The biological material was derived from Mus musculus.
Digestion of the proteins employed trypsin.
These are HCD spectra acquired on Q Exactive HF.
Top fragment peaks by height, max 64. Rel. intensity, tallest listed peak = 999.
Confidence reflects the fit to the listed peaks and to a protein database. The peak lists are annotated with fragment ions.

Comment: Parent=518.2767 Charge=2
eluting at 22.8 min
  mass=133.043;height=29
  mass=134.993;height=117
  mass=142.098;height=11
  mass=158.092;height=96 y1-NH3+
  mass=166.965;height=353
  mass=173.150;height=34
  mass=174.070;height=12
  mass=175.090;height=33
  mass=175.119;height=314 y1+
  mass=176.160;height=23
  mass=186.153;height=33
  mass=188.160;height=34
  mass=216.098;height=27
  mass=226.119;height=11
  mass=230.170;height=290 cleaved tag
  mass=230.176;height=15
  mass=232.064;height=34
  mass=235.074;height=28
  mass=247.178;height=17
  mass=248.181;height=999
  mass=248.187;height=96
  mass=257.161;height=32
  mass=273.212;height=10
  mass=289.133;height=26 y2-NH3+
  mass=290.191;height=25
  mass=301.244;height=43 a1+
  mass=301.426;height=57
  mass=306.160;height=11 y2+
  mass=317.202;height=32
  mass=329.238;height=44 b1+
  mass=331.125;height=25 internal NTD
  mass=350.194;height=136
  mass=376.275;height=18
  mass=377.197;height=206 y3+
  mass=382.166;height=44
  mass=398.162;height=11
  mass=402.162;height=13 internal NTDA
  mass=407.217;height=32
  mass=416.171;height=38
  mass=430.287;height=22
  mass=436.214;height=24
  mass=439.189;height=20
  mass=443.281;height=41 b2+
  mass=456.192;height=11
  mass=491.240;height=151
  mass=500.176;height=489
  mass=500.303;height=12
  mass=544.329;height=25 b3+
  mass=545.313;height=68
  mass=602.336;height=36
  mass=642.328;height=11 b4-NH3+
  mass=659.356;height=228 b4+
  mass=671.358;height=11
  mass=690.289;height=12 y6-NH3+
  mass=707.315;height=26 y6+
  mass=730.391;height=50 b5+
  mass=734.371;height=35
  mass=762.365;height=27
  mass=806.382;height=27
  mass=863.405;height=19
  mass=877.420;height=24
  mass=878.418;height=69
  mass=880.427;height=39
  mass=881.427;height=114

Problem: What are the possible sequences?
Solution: (tmt)-VNTDAMR
Estimated confidence: 99%

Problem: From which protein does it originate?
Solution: Neurofilament heavy polypeptide (Nefh, P19246), residues 304 to 310.

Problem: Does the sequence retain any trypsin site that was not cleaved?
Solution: No missed sites.

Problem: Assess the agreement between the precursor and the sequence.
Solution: Calc. m/z 518.2764, error +0.7 ppm.

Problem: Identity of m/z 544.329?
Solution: Peak m/z 544.329 -> b3+: the first 3 residues (VNT), charge 1+.